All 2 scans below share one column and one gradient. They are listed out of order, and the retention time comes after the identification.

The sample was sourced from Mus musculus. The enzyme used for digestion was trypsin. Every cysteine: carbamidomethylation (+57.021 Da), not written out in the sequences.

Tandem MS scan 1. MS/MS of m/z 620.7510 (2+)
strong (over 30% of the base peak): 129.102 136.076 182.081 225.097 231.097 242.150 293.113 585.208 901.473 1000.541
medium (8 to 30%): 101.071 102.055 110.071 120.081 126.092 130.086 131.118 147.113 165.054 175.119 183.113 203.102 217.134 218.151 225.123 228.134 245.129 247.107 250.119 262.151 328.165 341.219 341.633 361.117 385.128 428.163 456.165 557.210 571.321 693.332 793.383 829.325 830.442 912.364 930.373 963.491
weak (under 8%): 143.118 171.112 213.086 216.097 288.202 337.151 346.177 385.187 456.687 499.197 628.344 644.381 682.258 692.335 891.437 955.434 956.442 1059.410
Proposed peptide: SHCAEPFTEY
Certainty: secure
Other contenders: none in contention
Peak assignments:
m/z 102.055: immonium E
m/z 110.071: immonium H
m/z 120.081: immonium F
m/z 136.076: immonium Y
m/z 182.081: y1
m/z 225.097: b2
m/z 293.113: y2-H2O
m/z 328.165: PFT-H2O internal
m/z 341.633: b6²⁺
m/z 346.177: PFT internal
m/z 361.117: CAE internal
m/z 385.128: b3
m/z 456.165: b4
m/z 456.687: b8-H2O²⁺
m/z 557.210: a5
m/z 585.208: b5
m/z 682.258: b6
m/z 829.325: b7
m/z 912.364: b8-H2O
m/z 930.373: b8
m/z 1059.410: b9
Elution time: 67.4 minutes

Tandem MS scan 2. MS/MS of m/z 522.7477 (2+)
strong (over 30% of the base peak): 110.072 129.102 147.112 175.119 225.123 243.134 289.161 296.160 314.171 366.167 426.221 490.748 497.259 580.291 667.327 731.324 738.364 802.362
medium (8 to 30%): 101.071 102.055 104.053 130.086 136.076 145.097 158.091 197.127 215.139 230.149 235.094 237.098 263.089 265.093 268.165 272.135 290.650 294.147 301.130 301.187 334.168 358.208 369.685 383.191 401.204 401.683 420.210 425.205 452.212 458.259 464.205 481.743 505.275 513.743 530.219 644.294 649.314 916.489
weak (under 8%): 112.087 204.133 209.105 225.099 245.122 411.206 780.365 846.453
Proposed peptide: (fo)-ITASM(ox)AHNR
Certainty: probable
Other contenders: none in contention
Peak assignments:
m/z 104.053: immonium M
m/z 110.072: immonium H
m/z 112.087: immonium R-NH3
m/z 158.091: y1-NH3
m/z 175.119: y1
m/z 209.105: AH internal
m/z 215.139: a2
m/z 225.123: b2-H2O
m/z 243.134: b2
m/z 272.135: y2-NH3
m/z 289.161: y2
m/z 296.160: b3-H2O
m/z 314.171: b3
m/z 334.168: y6-CH4SO²⁺
m/z 366.167: y6²⁺
m/z 369.685: y7-CH4SO²⁺
m/z 383.191: b4-H2O
m/z 401.204: b4
m/z 401.683: y7²⁺
m/z 420.210: y8-CH4SO²⁺
m/z 426.221: y3
m/z 452.212: y8²⁺
m/z 490.748: prec-CH4SO²⁺
m/z 497.259: y4
m/z 513.743: prec-H2O²⁺
m/z 580.291: y5-CH4SO
m/z 644.294: y5
m/z 667.327: y6-CH4SO
m/z 731.324: y6
m/z 738.364: y7-CH4SO
m/z 802.362: y7
Elution time: 31.1 minutes